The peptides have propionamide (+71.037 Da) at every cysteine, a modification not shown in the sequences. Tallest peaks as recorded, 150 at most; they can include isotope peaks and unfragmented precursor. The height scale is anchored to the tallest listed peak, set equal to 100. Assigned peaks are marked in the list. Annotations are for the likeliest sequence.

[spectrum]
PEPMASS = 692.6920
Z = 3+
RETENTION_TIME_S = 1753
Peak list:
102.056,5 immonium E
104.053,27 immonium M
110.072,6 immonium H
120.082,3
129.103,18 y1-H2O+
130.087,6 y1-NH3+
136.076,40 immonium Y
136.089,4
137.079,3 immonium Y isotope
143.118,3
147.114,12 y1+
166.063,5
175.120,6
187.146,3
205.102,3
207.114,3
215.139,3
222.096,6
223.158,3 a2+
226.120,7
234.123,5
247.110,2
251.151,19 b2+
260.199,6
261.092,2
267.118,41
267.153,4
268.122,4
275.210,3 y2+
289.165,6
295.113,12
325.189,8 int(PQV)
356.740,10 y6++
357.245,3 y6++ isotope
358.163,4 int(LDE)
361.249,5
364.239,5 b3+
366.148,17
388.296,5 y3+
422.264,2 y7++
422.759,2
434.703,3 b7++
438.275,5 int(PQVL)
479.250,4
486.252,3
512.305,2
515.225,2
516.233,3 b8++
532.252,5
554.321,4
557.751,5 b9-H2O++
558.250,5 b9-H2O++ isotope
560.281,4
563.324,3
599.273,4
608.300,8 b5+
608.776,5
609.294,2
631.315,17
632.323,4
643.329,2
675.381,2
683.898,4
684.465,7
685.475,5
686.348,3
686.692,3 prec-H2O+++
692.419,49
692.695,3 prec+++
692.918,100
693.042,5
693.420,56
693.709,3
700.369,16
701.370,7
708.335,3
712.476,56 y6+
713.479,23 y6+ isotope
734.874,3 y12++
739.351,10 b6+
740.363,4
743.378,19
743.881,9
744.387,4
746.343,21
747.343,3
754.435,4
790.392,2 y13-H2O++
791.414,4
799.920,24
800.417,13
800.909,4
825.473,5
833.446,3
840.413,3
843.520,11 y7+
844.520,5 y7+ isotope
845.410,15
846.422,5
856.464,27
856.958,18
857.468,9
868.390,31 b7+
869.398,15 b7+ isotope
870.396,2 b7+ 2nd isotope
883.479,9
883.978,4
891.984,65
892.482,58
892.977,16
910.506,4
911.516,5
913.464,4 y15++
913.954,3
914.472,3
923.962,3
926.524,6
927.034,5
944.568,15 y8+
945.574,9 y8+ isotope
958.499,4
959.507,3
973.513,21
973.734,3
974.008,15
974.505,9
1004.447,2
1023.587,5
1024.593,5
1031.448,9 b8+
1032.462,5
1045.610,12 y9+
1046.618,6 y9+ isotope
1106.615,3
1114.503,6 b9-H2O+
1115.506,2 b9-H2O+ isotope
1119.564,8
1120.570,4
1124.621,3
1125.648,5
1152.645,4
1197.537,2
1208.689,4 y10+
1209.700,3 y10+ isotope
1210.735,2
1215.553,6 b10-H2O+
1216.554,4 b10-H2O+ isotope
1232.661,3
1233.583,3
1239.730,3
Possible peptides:
* LHLDEMEYTTMPQVLKK	0.99
PTMs: none | Mass error: +5.3 ppm | Share of listed intensity explained: 32% | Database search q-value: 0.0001 | Observed mass: 2075.054 Da
Likely interfering peptide: TIDRVDPLLTLK (2+), giving 215.139 = b2+, 260.199 = y2+, 361.249 = y3+, 700.369 = b6+, 910.506 = b8+, 1023.587 = b9+

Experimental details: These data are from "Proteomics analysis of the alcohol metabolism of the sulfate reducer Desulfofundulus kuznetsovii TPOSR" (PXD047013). The sample was prepared from Desulfofundulus sp. TPOSR. Sample details: strain: TPOSR (DSM 110707); genome: GCF_011393055.1; material: cells; treatment: lactate (20 mM) as electron donor; time: mid-exponential phase. Digestion of the proteins employed trypsin. Precursors were fragmented using HCD; instrument: Orbitrap Exploris 480.